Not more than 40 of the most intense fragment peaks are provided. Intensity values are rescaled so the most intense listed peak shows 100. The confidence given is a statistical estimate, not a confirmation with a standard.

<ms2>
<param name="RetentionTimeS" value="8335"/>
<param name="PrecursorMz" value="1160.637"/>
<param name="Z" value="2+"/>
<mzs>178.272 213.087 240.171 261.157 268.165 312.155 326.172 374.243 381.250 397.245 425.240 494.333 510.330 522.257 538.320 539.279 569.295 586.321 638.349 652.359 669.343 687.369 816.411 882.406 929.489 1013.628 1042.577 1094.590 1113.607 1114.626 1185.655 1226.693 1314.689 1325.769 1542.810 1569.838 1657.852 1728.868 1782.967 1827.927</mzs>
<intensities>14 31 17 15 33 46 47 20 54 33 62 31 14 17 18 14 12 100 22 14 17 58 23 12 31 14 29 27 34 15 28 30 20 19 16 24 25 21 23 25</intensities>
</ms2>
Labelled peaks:
mz,ion
261.157,y2 +NK
374.243,y3 +L
586.321,y5 +PD
687.369,y6 +T
816.411,y7 +E
929.489,y8 +L
1042.577,y9 +L
1113.607,y10 +A
1226.693,y11 +L
1325.769,y12 +V
1569.838,y14 +DE
1782.967,y16 +NV
326.172,b3 +LPD
425.240,b4 +V
538.320,b5 +L
652.359,b6 +N
1094.590,b10
569.295,y5-NH3
397.245,a4
510.330,a5
213.087,internal PD
312.155,internal PDV
539.279,internal PDVLN
638.349,internal PDVLNV
Likeliest peptide: LPDVLNVDEVLALLETPDLNK
Posterior probability: 99%
Competing matches: -
Modifications: none; Calculated mass: 2319.2573 Da; Intensity explained: 68%; Cleavages seen: 15 of 20; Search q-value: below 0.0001; Precursor neutral mass: 2319.259 Da

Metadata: The biological source of the sample is Staphylococcus aureus. The study asks how Staphylococcus aureus maintains population fitness in stationary phase after growth with excess glucose, proposing that acetate-induced protein damage triggers ClpXP-dependent cell death by degrading antioxidant capacity. Proteomes of a clpP mutant and wild type were compared in stationary phase, with three biological replicates per group. The protease here was trypsin. Mass spectrometer used: Orbitrap Fusion Lumos.